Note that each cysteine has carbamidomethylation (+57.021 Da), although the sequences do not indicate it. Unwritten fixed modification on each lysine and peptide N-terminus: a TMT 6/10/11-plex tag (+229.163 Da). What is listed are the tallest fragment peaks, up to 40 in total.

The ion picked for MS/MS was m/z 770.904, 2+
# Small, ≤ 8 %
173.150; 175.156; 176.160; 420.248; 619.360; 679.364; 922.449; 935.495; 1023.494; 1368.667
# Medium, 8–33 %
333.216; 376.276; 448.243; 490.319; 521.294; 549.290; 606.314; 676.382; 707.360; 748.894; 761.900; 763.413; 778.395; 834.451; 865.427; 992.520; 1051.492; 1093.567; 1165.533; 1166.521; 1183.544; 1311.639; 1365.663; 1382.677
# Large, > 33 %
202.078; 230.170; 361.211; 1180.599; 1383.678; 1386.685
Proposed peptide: MSTGTASGENK
Estimated confidence: 99%
Formula: C57[13C]8H111N15[15N]2O23S | Theoretical neutral mass: 1539.7969 Da | Share of listed intensity explained: 66% | Cleavage: one end was not made by the enzyme
Ion assignments:
230.170	tag ion
333.216	a1
361.211	b1
376.276	y1
420.248	a2
448.243	b2
490.319	y2
521.294	a3
549.290	b3
606.314	b4
619.360	y3
676.382	y4
679.364	a5
707.360	b5
761.900	parent-H2O^2+
763.413	y5
778.395	b6
834.451	y6
865.427	b7
922.449	b8
935.495	y7
992.520	y8
1023.494	a9
1051.492	b9
1093.567	y9
1165.533	b10
1180.599	y10

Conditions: The sample was prepared from Chryseobacterium sp. P567. The sample: strain: WX1; material: cells; time: 24 h; medium: doxycycline degradation medium. The peptides come from proteins digested with trypsin. Fragment spectra were generated by HCD and measured on Orbitrap Exploris 480.